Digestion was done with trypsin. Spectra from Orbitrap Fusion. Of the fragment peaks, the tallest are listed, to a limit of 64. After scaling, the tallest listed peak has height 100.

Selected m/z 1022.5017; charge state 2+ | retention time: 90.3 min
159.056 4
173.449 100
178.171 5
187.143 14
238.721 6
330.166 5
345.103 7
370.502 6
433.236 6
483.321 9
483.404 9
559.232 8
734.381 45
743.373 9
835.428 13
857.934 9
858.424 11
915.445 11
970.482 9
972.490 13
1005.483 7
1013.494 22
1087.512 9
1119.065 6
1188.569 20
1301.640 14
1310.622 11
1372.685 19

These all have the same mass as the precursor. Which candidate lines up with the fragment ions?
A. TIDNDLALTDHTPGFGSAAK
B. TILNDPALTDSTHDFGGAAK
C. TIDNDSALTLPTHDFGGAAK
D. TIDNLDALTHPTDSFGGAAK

A

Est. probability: 0.99
Identified fragments:
- a2, 187.14
- b3, 330.17
- int(DND), 345.10
- y5, 433.24
- b5, 559.23
- y8, 734.38
- y9, 835.43
- y17(2+), 857.93
- y18(2+), 915.45
- y10, 972.49
- p-H2O(2+), 1013.49
- y11, 1087.51
- y12, 1188.57
- y13, 1301.64
- b12, 1310.62
- y14, 1372.69